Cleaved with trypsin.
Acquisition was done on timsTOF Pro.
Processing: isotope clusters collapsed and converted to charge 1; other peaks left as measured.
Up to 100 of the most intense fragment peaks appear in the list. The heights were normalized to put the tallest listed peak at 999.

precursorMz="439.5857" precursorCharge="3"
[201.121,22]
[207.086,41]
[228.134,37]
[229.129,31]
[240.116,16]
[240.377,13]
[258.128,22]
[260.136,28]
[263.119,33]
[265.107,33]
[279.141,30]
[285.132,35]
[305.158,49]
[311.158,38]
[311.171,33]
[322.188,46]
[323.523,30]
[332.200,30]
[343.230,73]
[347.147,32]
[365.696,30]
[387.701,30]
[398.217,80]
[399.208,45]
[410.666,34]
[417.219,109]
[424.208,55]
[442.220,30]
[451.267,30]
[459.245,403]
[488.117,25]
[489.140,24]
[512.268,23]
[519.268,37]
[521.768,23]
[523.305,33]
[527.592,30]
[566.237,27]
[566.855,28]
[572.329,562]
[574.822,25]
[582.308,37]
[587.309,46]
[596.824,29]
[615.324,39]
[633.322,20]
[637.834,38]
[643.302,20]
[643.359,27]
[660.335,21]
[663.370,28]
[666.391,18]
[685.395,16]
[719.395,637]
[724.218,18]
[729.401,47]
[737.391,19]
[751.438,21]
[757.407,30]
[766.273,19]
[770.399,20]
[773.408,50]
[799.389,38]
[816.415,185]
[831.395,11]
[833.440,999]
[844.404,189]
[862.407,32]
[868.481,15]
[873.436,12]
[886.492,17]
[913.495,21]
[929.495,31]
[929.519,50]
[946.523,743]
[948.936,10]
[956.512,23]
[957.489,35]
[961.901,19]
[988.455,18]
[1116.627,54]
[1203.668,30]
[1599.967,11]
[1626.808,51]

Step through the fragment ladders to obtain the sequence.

From precursor m/z 439.5857 and charge 3+, the neutral mass comes to 1315.735 Da.

y ladder (C-terminus first), start = water + proton (19.018):
y2 322.188: +303.170 = maybe F + R; order not shown
y3 459.245: +137.057 = H
y4 572.329: +113.084 = L/I
y5 719.395: +147.066 = F
y6 833.440: +114.045 = N
y7 946.523: +113.083 = L/I
y9 1116.627: +170.104 = maybe A + V, or G + L/I; order not shown
y10 1203.668: +87.041 = S
Step from the final y ion to the whole peptide (MH+): 113.07 = L/I

What the steps support is LS[gap 170.104]LNFLH[gap 303.170]; they leave the rest open. I and L are not distinguished.

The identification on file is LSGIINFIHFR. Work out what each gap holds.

170.104 Da is GI, whose residues add up to 170.106.
303.170 Da is FR, whose residues add up to 303.170.
Peptide mass: 1315.740 Da (calculated).

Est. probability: 99%
Identified fragments:
  322.188 y2
  459.245 y3
  572.329 y4
  719.395 y5
  833.440 y6
  417.219 y6^2+
  946.523 y7
  1116.627 y9
  1203.668 y10
  201.121 b2
  305.158 y2-NH3
  442.220 y3-NH3
  816.415 y6-NH3
  929.495 y7-NH3
  228.134 internal IN
  285.132 internal HF
  398.217 internal FIH